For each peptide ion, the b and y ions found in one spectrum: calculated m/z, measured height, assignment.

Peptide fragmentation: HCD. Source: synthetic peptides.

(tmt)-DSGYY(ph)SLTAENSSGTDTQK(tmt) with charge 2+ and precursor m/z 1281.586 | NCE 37
345.197 849 b1+
376.276 999 y1+
432.229 350 b2+
489.251 290 b3+
504.334 350 y2+
605.382 969 y3+
652.314 450 b4+
720.409 240 y4+
878.478 280 y6+
895.344 320 b5+
965.510 390 y7+
1052.542 390 y8+
1095.460 160 b7+
1166.585 320 y9+
1295.628 370 y10+
1366.665 260 y11+
1467.712 360 y12+

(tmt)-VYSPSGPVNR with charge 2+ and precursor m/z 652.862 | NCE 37
175.119 899 y1+
329.239 50 b1+
485.283 70 y4+
542.305 120 y5+
579.334 999 b3+
629.337 120 y6+
726.389 789 y7+
763.419 190 b5+
813.421 100 y8+
820.440 759 b6+
1016.561 140 b8+
1130.604 410 b9+

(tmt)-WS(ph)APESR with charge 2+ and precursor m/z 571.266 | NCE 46
175.119 839 y1+
262.151 999 y2+
391.194 20 y3+
416.250 190 b1+
488.246 180 y4+
559.283 100 y5+

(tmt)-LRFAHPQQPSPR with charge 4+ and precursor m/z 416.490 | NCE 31
175.119 60 y1+
228.632 80 y4++
250.181 30 b2++
272.172 100 y2+
285.511 30 b5+++
323.716 20 b3++
359.204 50 y3+
359.234 50 b4++
360.549 120 b7+++
403.235 40 b8+++
405.217 70 y7++
427.764 999 b5++
456.257 619 y4+
476.290 70 b6++
540.319 220 b7++
584.315 180 y5+
604.349 30 b8++
712.374 70 y6+
717.461 80 b4+
854.520 40 b5+

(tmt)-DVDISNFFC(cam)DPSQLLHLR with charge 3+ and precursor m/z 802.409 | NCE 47
175.119 150 y1+
288.203 70 y2+
345.197 220 b1+
425.262 100 y3+
444.266 120 b2+
538.346 80 y4+
559.292 999 b3+
651.430 60 y5+
672.377 170 b4+
759.409 140 b5+
779.489 30 y6+
866.521 50 y7+
873.452 190 b6+
963.573 260 y8+
1020.520 30 b7+
1078.600 10 y9+
1238.631 10 y10+